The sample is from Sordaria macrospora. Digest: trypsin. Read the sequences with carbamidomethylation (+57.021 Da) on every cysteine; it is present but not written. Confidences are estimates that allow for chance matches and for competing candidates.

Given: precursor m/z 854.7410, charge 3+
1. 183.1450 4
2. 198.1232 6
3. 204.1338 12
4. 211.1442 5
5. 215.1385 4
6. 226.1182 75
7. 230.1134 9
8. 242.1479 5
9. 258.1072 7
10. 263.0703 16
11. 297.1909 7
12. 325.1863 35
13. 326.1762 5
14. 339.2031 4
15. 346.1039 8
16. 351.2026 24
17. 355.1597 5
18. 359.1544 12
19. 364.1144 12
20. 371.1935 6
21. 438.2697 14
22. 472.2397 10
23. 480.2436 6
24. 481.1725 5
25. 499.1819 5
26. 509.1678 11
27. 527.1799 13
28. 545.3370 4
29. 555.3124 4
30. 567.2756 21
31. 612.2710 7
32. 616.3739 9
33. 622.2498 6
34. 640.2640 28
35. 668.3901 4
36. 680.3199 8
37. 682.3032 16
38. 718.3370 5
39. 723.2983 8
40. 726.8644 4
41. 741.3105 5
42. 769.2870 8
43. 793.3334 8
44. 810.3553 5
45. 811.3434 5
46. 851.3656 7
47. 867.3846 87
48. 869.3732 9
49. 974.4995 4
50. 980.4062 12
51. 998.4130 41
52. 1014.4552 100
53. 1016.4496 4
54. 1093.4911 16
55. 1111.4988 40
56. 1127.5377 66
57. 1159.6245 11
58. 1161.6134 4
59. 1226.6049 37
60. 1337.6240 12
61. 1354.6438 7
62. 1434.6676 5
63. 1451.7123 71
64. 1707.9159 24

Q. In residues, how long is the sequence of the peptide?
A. The peptide has 22 residues.

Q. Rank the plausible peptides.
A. M(+15.99)DTYITQELPQVLFGQDSEFGK
Reliability: confident, 99%
Other candidates: none

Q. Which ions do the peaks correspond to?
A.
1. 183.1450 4 unknown
2. 198.1232 6 PQ-CO internal
3. 204.1338 12 y(2)
4. 211.1442 5 LP internal
5. 215.1385 4 IT internal
6. 226.1182 75 PQ internal
7. 230.1134 9 TQ internal
8. 242.1479 5 unknown
9. 258.1072 7 QE internal
10. 263.0703 16 b(2)
11. 297.1909 7 unknown
12. 325.1863 35 PQV internal
13. 326.1762 5 unknown
14. 339.2031 4 LPQ internal
15. 346.1039 8 b(3)-H2O
16. 351.2026 24 y(3)
17. 355.1597 5 unknown
18. 359.1544 12 TQE internal
19. 364.1144 12 b(3)
20. 371.1935 6 QEL internal
21. 438.2697 14 LPQV internal
22. 472.2397 10 ITQE internal
23. 480.2436 6 y(4)
24. 481.1725 5 unknown
25. 499.1819 5 a(4)
26. 509.1678 11 b(4)-H2O
27. 527.1799 13 b(4)
28. 545.3370 4 unknown
29. 555.3124 4 unknown
30. 567.2756 21 y(5)
31. 612.2710 7 a(5)
32. 616.3739 9 unknown
33. 622.2498 6 b(5)-H2O
34. 640.2640 28 b(5)
35. 668.3901 4 unknown
36. 680.3199 8 unknown
37. 682.3032 16 y(6)
38. 718.3370 5 unknown
39. 723.2983 8 b(6)-H2O
40. 726.8644 4 unknown
41. 741.3105 5 b(6)
42. 769.2870 8 unknown
43. 793.3334 8 y(7)-NH3
44. 810.3553 5 y(7)
45. 811.3434 5 unknown
46. 851.3656 7 b(7)-H2O
47. 867.3846 87 y(8)
48. 869.3732 9 b(7)
49. 974.4995 4 unknown
50. 980.4062 12 b(8)-H2O
51. 998.4130 41 b(8)
52. 1014.4552 100 y(9)
53. 1016.4496 4 unknown
54. 1093.4911 16 b(9)-H2O
55. 1111.4988 40 b(9)
56. 1127.5377 66 y(10)
57. 1159.6245 11 unknown
58. 1161.6134 4 unknown
59. 1226.6049 37 y(11)
60. 1337.6240 12 y(12)-NH3
61. 1354.6438 7 unknown
62. 1434.6676 5 unknown
63. 1451.7123 71 y(13)
64. 1707.9159 24 unknown

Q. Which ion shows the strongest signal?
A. The ion y(9) accounts for m/z 1014.4552: the last 9 residues (FGQDSEFGK), charge 1+.

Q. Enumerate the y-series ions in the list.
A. y2, y3, y4, y5, y6, y7, y8, y9, y10, y11 and y13.